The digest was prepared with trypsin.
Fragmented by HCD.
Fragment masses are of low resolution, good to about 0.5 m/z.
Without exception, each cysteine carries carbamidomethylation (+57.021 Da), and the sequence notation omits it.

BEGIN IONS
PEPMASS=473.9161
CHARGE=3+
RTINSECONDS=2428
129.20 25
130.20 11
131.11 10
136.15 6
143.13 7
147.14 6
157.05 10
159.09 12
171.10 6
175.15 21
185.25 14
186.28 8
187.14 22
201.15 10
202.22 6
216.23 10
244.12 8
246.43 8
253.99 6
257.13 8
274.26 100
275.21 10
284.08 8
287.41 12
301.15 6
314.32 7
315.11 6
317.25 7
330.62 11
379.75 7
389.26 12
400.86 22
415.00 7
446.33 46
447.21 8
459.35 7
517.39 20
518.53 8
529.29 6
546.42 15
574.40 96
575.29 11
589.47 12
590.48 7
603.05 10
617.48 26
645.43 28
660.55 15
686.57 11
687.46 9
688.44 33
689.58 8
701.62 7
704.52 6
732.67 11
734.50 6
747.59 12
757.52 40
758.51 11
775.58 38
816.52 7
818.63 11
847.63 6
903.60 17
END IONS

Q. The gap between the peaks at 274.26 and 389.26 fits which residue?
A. The match is aspartate (D): gap 115.00, residue mass 115.03.

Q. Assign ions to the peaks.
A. 175.15: y1, 274.26: y2, 314.32: y7-H2O++, 389.26: y3, 415.00: b8-H2O++, 446.33: y4, 447.21: y4 isotope, 517.39: y5, 518.53: y5 isotope, 529.29: b4-NH3, 546.42: b4, 574.40: y6, 575.29: y6 isotope, 589.47: a5, 617.48: b5, 645.43: y7, 688.44: b6, 689.58: b6 isotope, 757.52: b7-H2O, 758.51: b7-H2O isotope, 775.58: b7, 903.60: b9

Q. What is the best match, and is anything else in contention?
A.
1) FRELAASAGAGDVR, almost certain, 99%